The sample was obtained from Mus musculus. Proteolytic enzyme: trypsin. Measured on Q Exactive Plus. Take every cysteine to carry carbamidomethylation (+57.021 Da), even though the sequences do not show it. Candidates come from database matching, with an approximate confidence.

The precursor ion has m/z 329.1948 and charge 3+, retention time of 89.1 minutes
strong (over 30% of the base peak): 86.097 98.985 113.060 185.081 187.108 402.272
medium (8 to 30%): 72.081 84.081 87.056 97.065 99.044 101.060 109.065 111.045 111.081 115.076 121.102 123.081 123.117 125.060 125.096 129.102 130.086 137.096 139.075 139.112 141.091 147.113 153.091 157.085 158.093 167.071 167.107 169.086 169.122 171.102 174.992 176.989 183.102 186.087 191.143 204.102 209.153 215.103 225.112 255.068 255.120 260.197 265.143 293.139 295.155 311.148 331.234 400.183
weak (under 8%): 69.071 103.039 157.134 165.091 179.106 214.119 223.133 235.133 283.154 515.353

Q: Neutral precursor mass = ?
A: A neutral mass of 984.563 Da follows from (m/z − 1.00728) × 3.

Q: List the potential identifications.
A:
  DVNAAIAAIK: high, 99%

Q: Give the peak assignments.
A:
L/I immonium 86.10
a(2) 187.11
y(4) 402.27
y(1) 147.11
b(2) 215.10
b(4) 400.18
N immonium 87.06
y(2) 260.20
K-NH3 immonium 84.08
y(1)-H2O 129.10
y(3) 331.23
V immonium 72.08
y(1)-NH3 130.09
y(5) 515.35

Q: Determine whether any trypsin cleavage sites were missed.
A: None.

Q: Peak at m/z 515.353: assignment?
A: m/z 515.353: y(5), the last 5 residues (IAAIK), charge 1+.

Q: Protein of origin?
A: Tubulin alpha-4A chain (Tuba4a, P68368), residues 327 to 336.